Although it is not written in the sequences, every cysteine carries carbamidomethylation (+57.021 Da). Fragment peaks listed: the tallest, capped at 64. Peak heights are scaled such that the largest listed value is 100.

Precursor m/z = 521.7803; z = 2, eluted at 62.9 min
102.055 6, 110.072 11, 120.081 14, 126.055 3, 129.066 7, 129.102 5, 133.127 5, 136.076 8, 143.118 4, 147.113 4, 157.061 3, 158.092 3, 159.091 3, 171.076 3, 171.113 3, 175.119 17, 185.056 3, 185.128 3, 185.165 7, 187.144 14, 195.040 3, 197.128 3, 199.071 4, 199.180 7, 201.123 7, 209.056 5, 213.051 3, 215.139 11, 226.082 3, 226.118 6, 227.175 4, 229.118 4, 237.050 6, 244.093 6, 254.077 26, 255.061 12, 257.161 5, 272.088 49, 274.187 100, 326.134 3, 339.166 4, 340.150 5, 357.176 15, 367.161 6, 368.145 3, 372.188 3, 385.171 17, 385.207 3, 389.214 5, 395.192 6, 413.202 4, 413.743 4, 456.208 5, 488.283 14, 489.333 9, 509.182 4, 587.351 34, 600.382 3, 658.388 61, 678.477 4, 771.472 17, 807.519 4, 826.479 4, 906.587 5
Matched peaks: 175.119 y(1), 274.187 y(2), 389.214 y(3), 488.283 y(4), 587.351 y(5), 658.388 y(6), 771.472 y(7), 157.061 b(1), 272.088 b(2), 385.171 b(3), 456.208 b(4), 158.092 y(1)-NH3, 257.161 y(2)-NH3, 372.188 y(3)-NH3, 254.077 b(2)-H2O, 255.061 b(2)-NH3, 367.161 b(3)-H2O, 368.145 b(3)-NH3, 129.066 a(1), 244.093 a(2), 357.176 a(3), 143.118 internal-AV-CO, 171.113 internal-AV, 185.128 internal-LA, 201.123 internal-DL-CO, 229.118 internal-DL, 385.207 internal-AVVD
Sequence: (+42.01)-NDLAVVDVR
Conf.: confident
Alternatives: none
PTMs: acetylation on the N-terminus
Monoisotopic mass: 1041.5455 Da
Precursor mass error: +0.5 ppm
Bond coverage: 8 of 8
Precursor neutral mass: 1041.546 Da
Residues whose order the peaks leave open: none

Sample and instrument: Species sampled: Homo sapiens. Conditions of this sample: strain: SH-SY5Y; material: cells; genotype: tetracycline-inducible TrkA expression, induced; treatment: NGF, unstimulated control (SILAC mix); method: Q Exactive, triple SILAC labelling; extract: whole proteome, fractionated; silac time points: 0, 24, 48 h; fraction: F3. The proteins were cleaved with trypsin. Frag. method: HCD.